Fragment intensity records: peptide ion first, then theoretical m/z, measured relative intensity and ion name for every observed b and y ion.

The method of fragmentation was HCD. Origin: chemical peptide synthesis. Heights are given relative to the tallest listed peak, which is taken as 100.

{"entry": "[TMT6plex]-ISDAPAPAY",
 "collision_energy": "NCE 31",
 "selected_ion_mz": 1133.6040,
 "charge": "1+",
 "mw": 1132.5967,
 "peak_mz": [952.530,881.493,784.440,713.403,616.350,589.298,545.313,518.261,430.286,421.208,350.171,343.254,253.118],
 "intensity": [10.0,2.0,48.0,24.0,57.0,2.0,100.0,6.0,7.0,2.0,21.0,14.0,1.0],
 "ann": ["b8","b7","b6","b5","b4","y6","b3","y5","b2","y4","y3","b1","y2"]}

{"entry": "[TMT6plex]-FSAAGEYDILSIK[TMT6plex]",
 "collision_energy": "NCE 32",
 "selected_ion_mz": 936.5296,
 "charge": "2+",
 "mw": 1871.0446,
 "peak_mz": [1496.783,1495.821,1408.788,1383.699,1337.751,1296.667,1266.714,1209.693,1183.583,1080.650,1070.499,955.472,917.587,802.560,792.409,689.476,663.366,606.345,605.350,576.392,535.308,489.360,464.271,377.239,376.276],
 "intensity": [21.0,18.0,10.0,14.0,17.0,26.0,26.0,6.0,31.0,23.0,84.0,15.0,18.0,57.0,44.0,41.0,16.0,48.0,1.0,72.0,46.0,35.0,37.0,47.0,100.0],
 "ann": ["b12","y12","y11","b11","y10","b10","y9","y8","b9","y7","b8","b7","y6","y5","b6","y4","b5","b4","y8++","y3","b3","y2","b2","b1","y1"]}

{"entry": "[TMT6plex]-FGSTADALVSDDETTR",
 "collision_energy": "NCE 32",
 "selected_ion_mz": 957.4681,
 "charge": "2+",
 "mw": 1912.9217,
 "peak_mz": [1739.817,1638.770,1537.722,1480.676,1408.679,1393.644,1293.652,1292.596,1221.559,1178.625,1106.532,1091.593,1035.495,992.525,922.411,879.441,823.343,808.404,736.311,693.377,622.340,621.284,521.292,506.257,434.260,377.239,276.167,175.119],
 "intensity": [9.0,4.0,44.0,8.0,34.0,13.0,38.0,13.0,19.0,8.0,87.0,38.0,15.0,42.0,22.0,39.0,20.0,100.0,6.0,17.0,17.0,78.0,18.0,91.0,13.0,26.0,7.0,35.0],
 "ann": ["b15","b14","b13","y14","b12","y13","b11","y12","y11","b10","y10","b9","y9","b8","y8","b7","y7","b6","y6","b5","b4","y5","b3","y4","b2","b1","y2","y1"]}

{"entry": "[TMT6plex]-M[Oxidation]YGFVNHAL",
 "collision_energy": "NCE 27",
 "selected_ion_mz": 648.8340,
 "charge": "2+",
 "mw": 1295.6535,
 "peak_mz": [957.470,843.427,744.359,597.290,583.287,553.309,547.768,540.269,454.241,377.206,340.198,203.139],
 "intensity": [37.0,13.0,9.0,2.0,99.0,2.0,100.0,3.0,10.0,3.0,22.0,3.0],
 "ann": ["b6","b5","b4","b3","b8++","y5","b7++","b2","y4","b1","y3","y2"]}

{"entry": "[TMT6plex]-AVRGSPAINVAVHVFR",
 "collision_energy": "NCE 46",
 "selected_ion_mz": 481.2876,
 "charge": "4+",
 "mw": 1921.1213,
 "peak_mz": [1095.647,981.604,941.532,868.520,827.489,797.483,728.420,700.430,657.383,633.380,597.861,558.315,548.327,534.321,491.306,434.764,421.256,400.276,399.245,350.719,322.187,307.203,301.207,279.661,278.692,175.119],
 "intensity": [7.0,5.0,4.0,15.0,2.0,3.0,12.0,2.0,17.0,3.0,9.0,32.0,100.0,23.0,47.0,88.0,56.0,6.0,7.0,25.0,23.0,3.0,9.0,22.0,4.0,65.0],
 "ann": ["b9","b8","y8","b7","y7","b6","y6","b5","y5","b11++","b10++","y4","b9++","b14+++","b8++","b7++","y3","b2","b6++","b5++","y2","b4++","b1","y4++","b3++","y1"]}

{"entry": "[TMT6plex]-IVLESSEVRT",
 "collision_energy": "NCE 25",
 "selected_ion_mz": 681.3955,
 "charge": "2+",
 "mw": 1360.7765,
 "peak_mz": [1086.624,1019.537,987.556,920.468,858.513,807.384,771.481,684.449,678.342,621.866,591.310,555.407,504.278,442.323,375.235,343.254,276.167],
 "intensity": [7.0,34.0,66.0,16.0,4.0,9.0,5.0,21.0,21.0,48.0,3.0,12.0,2.0,22.0,100.0,44.0,3.0],
 "ann": ["b8","y9","b7","y8","b6","y7","b5","b4","y6","b9++","y5","b3","y4","b2","y3","b1","y2"]}

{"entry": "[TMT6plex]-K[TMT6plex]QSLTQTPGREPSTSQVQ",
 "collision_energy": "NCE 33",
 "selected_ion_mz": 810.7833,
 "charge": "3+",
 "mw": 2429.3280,
 "peak_mz": [1515.740,1414.692,1286.634,1245.757,1185.586,1144.709,1142.637,1093.103,1088.533,1029.073,1016.650,985.557,935.033,915.603,842.991,778.470,746.368,715.487,700.419,623.382,593.297,587.428,572.858,508.829,461.235,458.305,401.763,374.203,358.247,294.218,246.145,147.076],
 "intensity": [4.0,2.0,8.0,8.0,38.0,4.0,36.0,100.0,4.0,32.0,4.0,12.0,6.0,4.0,20.0,8.0,8.0,2.0,2.0,92.0,10.0,6.0,62.0,34.0,2.0,28.0,20.0,4.0,8.0,4.0,72.0,94.0],
 "ann": ["y14","y13","y12","b7","y11","b6","b17++","b16++","y10","b15++","b5","b14++","b13++","b4","b11++","b10++","y7","b2","b9++","b7++","y11++","b1","b6++","b5++","y4","b4++","b3++","y3","b2++","b1++","y2","y1"]}

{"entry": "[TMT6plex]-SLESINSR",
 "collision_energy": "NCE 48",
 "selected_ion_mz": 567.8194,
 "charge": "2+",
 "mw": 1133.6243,
 "peak_mz": [873.488,818.437,759.445,705.353,646.361,576.310,559.329,489.278,430.286,376.194,317.202,262.151,175.119],
 "intensity": [5.0,8.0,7.0,8.0,88.0,38.0,100.0,8.0,47.0,15.0,63.0,24.0,77.0],
 "ann": ["b6","y7","b5","y6","b4","y5","b3","y4","b2","y3","b1","y2","y1"]}

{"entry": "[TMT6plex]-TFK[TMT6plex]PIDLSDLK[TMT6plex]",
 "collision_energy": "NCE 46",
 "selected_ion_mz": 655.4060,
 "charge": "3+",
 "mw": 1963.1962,
 "peak_mz": [1475.851,1160.708,1129.667,919.530,835.544,804.503,738.429,691.419,680.916,637.400,604.387,580.858,523.344,489.360,478.286,466.802,460.269,418.276,376.276,331.218],
 "intensity": [3.0,9.0,25.0,17.0,14.0,31.0,13.0,28.0,4.0,3.0,20.0,61.0,10.0,100.0,43.0,7.0,7.0,36.0,63.0,66.0],
 "ann": ["b9","b6","y8","y6","b3","y5","b9++","y4","b8++","b7++","y3","b6++","b5++","y2","b2","b4++","y6++","b3++","y1","b1"]}

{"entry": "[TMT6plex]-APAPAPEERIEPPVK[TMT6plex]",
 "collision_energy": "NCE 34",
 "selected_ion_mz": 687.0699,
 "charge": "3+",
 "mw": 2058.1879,
 "peak_mz": [880.001,863.482,795.956,711.911,695.880,669.450,637.387,598.864,574.817,572.397,534.342,469.297,376.276,335.228,301.207],
 "intensity": [66.7,13.3,20.0,6.7,53.3,80.0,20.0,53.3,13.3,13.3,13.3,20.0,20.0,20.0,100.0],
 "ann": ["y14++","b7","y12++","y10++","b11++","y4","b5","y8++","b9++","y3","y7++","b3","y1","y4++","b1"]}